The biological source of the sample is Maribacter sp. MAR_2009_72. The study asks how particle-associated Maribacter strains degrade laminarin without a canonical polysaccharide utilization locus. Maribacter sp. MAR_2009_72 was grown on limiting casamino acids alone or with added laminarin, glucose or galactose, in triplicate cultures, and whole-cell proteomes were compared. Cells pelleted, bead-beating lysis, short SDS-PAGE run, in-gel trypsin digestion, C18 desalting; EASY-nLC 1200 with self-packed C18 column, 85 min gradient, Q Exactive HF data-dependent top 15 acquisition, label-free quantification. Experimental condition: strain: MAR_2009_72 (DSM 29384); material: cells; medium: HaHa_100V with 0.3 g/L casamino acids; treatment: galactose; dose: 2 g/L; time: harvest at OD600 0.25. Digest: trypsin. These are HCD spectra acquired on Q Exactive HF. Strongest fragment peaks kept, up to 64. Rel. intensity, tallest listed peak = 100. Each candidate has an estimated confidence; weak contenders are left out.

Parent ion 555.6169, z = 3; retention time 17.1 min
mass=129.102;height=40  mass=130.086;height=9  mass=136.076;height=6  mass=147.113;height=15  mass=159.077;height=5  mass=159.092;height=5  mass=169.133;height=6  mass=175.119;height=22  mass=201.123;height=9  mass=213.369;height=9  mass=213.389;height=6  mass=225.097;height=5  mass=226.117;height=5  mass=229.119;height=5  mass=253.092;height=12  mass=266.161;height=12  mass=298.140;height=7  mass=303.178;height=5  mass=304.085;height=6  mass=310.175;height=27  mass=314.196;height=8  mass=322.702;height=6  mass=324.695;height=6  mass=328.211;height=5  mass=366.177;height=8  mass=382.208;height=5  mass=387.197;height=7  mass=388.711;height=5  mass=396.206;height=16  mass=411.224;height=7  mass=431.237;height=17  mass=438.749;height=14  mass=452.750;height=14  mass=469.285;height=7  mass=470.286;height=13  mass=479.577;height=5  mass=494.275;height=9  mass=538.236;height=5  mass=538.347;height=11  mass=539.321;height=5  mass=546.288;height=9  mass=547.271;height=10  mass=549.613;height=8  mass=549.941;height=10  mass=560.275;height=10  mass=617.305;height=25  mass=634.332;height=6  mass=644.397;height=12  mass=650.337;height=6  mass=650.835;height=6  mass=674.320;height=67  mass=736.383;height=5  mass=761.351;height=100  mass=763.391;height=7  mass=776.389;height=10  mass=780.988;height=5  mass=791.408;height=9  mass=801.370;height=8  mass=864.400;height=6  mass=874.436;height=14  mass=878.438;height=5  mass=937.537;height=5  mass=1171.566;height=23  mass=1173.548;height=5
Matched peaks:
175.12 y1
201.12 a2
225.10 DH-CO internal
229.12 b2
253.09 DH internal
266.16 HK internal
298.14 PAE internal
303.18 y2
366.18 b3
387.20 b7-H2O++
396.21 b7++
411.22 PAEL internal
431.24 y3
452.75 b8++
479.58 y13+++
494.28 b4
549.61 prec-H2O+++
549.94 prec-NH3+++
560.28 y4
617.31 y5
650.34 y12++
650.84 y12++ isotope
674.32 y6
761.35 y7
776.39 y14++
791.41 b7
874.44 y8
1171.57 y11
Possible identities:
1. IDHKPAELSGGEQQR (99%)
PTMs: none; Calculated monoisotopic mass: 1663.8278 Da; Error: +0.6 ppm; Cleavages seen: 12 of 14; Order not shown by the fragments: P5-E7